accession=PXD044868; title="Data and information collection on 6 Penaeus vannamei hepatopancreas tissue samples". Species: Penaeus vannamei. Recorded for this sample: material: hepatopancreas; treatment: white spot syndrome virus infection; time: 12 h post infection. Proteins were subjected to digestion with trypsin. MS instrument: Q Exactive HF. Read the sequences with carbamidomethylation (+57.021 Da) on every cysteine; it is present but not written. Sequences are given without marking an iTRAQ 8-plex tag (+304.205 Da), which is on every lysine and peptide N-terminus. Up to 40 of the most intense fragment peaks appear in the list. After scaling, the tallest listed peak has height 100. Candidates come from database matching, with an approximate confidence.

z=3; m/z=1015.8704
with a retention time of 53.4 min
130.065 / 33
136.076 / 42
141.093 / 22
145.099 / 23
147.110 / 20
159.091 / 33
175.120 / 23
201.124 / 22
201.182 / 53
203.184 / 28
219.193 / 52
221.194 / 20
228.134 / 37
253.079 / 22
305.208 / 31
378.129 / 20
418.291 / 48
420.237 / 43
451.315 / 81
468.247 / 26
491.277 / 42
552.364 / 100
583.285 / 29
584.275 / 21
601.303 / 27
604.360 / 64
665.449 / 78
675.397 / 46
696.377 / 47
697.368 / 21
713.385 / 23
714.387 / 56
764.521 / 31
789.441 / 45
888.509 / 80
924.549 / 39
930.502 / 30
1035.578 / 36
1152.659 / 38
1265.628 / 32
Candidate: DAIAGGVFN[Deamidated]DLGSGSNIDLCVITK - 0.90
Mods: deamidation on N9 | Molecular formula: C118[13C]14H217N33[15N]2O44S | Theoretical neutral mass: 3044.5950 Da | Precursor mass error: -1.8 ppm | Bond coverage: 14 of 23 | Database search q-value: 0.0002 | Neutral mass: 3044.589 Da | Order not fixed by the main ion series: N9-D10, L11-I17, D18-L19
What each peak is:
130.065 / 33 (?)
136.076 / 42 (?)
141.093 / 22 (?)
145.099 / 23 (?)
147.110 / 20 (?)
159.091 / 33 (?)
175.120 / 23 (?)
201.124 / 22 (?)
201.182 / 53 (?)
203.184 / 28 (?)
219.193 / 52 (?)
221.194 / 20 (?)
228.134 / 37 (internal-NI)
253.079 / 22 (?)
305.208 / 31 (?)
378.129 / 20 (internal-FN[Deamidated]D)
418.291 / 48 (?)
420.237 / 43 (b1+)
451.315 / 81 (y1+)
468.247 / 26 (?)
491.277 / 42 (b2+)
552.364 / 100 (y2+)
583.285 / 29 (?)
584.275 / 21 (?)
601.303 / 27 (?)
604.360 / 64 (b3+)
665.449 / 78 (y3+)
675.397 / 46 (b4+)
696.377 / 47 (?)
697.368 / 21 (?)
713.385 / 23 (?)
714.387 / 56 (?)
764.521 / 31 (y4+)
789.441 / 45 (b6+)
888.509 / 80 (b7+)
924.549 / 39 (y5+)
930.502 / 30 (?)
1035.578 / 36 (b8+)
1152.659 / 38 (y7+)
1265.628 / 32 (b10+)